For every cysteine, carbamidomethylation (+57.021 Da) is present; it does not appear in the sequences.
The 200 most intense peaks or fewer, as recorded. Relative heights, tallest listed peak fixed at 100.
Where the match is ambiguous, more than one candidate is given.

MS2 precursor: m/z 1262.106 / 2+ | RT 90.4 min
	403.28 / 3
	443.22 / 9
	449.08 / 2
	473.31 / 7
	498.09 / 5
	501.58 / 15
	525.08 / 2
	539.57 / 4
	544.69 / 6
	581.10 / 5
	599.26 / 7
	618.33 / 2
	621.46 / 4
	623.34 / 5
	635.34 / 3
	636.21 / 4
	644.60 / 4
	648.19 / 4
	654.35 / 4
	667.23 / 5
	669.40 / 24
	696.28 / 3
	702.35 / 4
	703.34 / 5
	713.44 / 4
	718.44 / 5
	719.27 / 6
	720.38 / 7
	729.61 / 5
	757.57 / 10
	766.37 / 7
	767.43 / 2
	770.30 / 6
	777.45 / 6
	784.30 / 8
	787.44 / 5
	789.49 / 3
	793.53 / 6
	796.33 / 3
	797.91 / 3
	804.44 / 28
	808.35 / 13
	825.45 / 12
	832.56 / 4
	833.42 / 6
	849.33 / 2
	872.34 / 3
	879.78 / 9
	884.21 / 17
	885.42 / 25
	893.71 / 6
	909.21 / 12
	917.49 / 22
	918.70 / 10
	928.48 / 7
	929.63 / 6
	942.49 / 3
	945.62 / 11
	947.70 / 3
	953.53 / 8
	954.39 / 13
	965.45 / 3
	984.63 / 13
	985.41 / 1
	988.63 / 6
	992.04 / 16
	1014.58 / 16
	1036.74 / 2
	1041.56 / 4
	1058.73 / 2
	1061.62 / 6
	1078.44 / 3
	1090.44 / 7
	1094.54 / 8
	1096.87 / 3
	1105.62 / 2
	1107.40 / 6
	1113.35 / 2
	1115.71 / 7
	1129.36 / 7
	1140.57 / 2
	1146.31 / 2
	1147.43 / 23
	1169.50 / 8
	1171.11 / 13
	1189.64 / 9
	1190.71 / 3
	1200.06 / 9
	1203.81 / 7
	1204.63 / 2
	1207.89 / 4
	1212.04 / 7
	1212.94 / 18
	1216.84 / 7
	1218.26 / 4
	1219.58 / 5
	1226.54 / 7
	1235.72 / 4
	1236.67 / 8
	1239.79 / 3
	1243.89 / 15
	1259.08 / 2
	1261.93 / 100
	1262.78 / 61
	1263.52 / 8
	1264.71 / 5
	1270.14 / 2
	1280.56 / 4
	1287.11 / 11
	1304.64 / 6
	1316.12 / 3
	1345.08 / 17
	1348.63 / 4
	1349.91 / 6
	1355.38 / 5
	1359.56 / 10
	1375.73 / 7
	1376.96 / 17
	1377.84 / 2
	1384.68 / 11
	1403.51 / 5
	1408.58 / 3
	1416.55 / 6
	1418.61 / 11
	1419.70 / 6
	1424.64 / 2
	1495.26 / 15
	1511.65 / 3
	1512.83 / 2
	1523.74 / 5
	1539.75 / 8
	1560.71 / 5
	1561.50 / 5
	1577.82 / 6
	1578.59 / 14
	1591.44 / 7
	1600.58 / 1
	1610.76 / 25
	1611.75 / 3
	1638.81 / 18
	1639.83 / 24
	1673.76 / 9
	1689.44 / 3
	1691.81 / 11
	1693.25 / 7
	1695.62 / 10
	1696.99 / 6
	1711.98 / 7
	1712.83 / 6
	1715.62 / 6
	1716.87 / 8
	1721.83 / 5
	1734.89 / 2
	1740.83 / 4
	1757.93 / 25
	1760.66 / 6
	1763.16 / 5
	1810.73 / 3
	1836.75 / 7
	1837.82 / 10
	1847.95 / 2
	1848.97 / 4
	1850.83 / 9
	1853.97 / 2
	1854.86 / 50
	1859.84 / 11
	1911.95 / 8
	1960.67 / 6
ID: RSAGEAFIICGTLYVTN[+0.9840]GYSGGTK
How sure: fairly high
Close rivals: none
Mods: deamidation on N17
Share of listed intensity explained: 26%
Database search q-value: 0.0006
Order not shown by the fragments: R1-S2, A3-F7, G11-L13, S20-K24
Peak annotations: 449.08 [y5]; 473.31 [a5]; 669.40 [y7]; 702.35 [b7-NH3]; 719.27 [b7]; 766.37 [y8-H2O]; 784.30 [y8]; 804.44 [a8]; 832.56 [b8]; 885.42 [y9]; 917.49 [a9]; 928.48 [b9-NH3]; 945.62 [b9]; 984.63 [y10]; 1105.62 [b10]; 1140.57 [y22^2]; 1147.43 [y11]; 1376.96 [b13]; 1377.84 [b13 M+1]; 1418.61 [y14]; 1419.70 [y14 M+1]; 1539.75 [b14]; 1560.71 [y15-H2O]; 1578.59 [y15]; 1638.81 [b15]; 1673.76 [y16-H2O]; 1691.81 [y16]; 1721.83 [b16-H2O]; 1837.82 [b17-NH3]; 1854.86 [b17]; 1911.95 [b18]

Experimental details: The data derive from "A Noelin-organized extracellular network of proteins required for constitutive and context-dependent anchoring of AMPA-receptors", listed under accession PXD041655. The study covers Mus musculus and Rattus norvegicus. Sample conditions: method: Orbitrap Elite, nanoLC-MS/MS, CID top-10, positive; genotype: wild type; treatment: affinity purification with anti-His-tag antibody. Digestion: trypsin. The fragments were produced by CID. MS2 resolution: low (0.5 m/z tolerance).